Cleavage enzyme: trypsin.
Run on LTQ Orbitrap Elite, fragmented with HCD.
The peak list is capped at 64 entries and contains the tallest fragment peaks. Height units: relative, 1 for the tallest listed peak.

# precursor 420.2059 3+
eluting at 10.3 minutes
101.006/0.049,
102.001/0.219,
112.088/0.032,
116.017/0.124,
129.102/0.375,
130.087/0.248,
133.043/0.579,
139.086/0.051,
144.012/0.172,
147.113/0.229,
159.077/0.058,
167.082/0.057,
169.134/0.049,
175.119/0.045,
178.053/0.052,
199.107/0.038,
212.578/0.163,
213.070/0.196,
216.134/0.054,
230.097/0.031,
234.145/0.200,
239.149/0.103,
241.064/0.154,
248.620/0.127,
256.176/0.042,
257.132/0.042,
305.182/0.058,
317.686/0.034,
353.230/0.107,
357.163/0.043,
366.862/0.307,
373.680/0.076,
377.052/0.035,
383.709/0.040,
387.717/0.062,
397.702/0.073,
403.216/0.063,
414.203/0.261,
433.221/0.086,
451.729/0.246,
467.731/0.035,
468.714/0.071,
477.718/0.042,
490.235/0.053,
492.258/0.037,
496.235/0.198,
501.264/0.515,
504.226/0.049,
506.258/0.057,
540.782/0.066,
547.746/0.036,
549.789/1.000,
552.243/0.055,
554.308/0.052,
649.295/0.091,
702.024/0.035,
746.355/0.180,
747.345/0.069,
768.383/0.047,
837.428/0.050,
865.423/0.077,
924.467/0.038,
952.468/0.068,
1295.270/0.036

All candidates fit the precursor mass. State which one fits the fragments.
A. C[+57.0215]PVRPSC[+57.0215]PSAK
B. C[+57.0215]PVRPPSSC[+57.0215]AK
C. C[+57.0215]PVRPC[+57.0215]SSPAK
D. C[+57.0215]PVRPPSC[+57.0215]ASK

Chosen: D (C[+57.0215]PVRPPSC[+57.0215]ASK). Matched ions (b and y): 11 for A, 11 for B, 9 for C and 14 for D.

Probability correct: 99%
Ion assignments:
y(1)	147.113
y(2)	234.145
y(3)	305.182
y(5)	552.243
y(6)	649.295
y(7)	746.355
y(7) 2+	373.680
y(8) 2+	451.729
y(9) 2+	501.264
y(10) 2+	549.789
y(10) 3+	366.862
b(3)	357.163
b(4) 2+	257.132
b(7) 2+	397.702
b(8) 2+	477.718
y(1)-H2O	129.102
y(1)-NH3	130.087
y(2)-H2O	216.134
y(9)-H2O 2+	492.258
y(10)-H2O 2+	540.782
b(4)-NH3	496.235
b(4)-NH3 2+	248.620
b(8)-H2O 2+	468.714
b(9)-H2O 2+	504.226
b(10)-H2O 2+	547.746
a(1)	133.043
a(2)	230.097
prec-H2O 3+	414.203
int. AS	159.077
int. VR	256.176
int. PVR	353.230
Imm-R-NH3	112.088